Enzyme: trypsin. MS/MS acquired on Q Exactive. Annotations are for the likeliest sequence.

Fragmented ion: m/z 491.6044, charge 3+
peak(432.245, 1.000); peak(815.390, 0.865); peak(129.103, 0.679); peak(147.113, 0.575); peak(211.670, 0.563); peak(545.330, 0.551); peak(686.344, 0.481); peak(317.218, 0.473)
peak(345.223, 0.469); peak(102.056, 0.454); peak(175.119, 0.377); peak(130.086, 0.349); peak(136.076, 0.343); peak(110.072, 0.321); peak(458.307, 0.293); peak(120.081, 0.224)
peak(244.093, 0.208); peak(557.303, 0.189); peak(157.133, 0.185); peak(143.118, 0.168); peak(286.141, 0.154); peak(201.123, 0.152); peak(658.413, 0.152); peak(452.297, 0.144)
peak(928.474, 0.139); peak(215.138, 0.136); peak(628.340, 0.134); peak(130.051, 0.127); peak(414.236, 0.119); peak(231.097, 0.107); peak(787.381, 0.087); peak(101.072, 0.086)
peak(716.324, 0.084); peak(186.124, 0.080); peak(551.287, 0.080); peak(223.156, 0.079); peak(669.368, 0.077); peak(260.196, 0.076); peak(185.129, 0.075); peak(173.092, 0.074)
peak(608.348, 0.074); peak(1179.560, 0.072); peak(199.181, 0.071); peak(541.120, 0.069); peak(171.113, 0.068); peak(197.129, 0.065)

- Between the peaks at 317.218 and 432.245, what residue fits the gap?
  The interval measures 115.027 and matches asparagine (N) with deamidation, residue mass 115.027.

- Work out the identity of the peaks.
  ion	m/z
Imm-E	102.056
y1-H2O	129.103
y1-NH3	130.086
a2	143.118
y1	147.113
b2	171.113
internal TE	231.097
y2	260.196
internal IN[+0.9840]G	286.141
y3	317.218
y4-H2O	414.236
y4	432.245
y5	545.330
b5	557.303
y6	658.413
b6	686.344
b7	815.390
b8	928.474

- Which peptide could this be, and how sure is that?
  VARTEEELIN[+0.9840]GIK
Reliability: firm, 99%

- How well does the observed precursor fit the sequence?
  Calculation gives m/z 491.6034, hence an error of +2.1 ppm.

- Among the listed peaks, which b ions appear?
  b2, b5, b6, b7 and b8.

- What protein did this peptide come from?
  Biotin carboxylase 1 (accC1, P49787), residues 170 to 182.